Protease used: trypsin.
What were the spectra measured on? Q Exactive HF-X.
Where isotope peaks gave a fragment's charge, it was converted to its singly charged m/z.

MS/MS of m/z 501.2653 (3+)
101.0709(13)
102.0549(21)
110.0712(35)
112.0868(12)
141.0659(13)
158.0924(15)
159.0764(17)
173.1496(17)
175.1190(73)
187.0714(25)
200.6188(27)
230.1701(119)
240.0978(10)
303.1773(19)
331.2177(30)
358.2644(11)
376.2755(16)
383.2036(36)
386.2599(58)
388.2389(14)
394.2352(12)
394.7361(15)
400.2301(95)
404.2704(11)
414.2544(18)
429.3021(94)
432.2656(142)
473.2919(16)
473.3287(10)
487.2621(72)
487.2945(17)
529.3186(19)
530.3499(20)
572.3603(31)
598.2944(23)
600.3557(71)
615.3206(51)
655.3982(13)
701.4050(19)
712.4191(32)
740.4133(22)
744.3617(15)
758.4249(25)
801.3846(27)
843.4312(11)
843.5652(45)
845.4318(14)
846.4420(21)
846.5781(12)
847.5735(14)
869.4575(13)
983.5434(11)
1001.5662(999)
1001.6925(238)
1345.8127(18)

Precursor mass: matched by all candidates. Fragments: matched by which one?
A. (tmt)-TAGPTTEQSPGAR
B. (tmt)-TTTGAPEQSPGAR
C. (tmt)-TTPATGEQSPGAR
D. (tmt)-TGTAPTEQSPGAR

Option: C; peptide: (tmt)-TTPATGEQSPGAR. The number of matched b and y ions is 9 for A, 10 for B, 14 for C and 10 for D.

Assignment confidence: 99%
Ion assignments: 101.0709 (imm Q), 102.0549 (imm E), 112.0868 (imm R-NH3), 158.0924 (y(1)-NH3), 175.1190 (y(1)), 200.6188 (y(4)^2), 230.1701 (whole tag), 303.1773 (y(3)), 331.2177 (b(1)), 383.2036 (y(4)-NH3), 400.2301 (y(4)), 404.2704 (a(2)), 414.2544 (b(2)-H2O), 432.2656 (b(2)), 487.2621 (y(5)), 529.3186 (b(3)), 572.3603 (a(4)), 598.2944 (y(6)-NH3), 600.3557 (b(4)), 615.3206 (y(6)), 701.4050 (b(5)), 740.4133 (b(6)-H2O), 744.3617 (y(7)), 758.4249 (b(6)), 801.3846 (y(8)), 869.4575 (b(7)-H2O)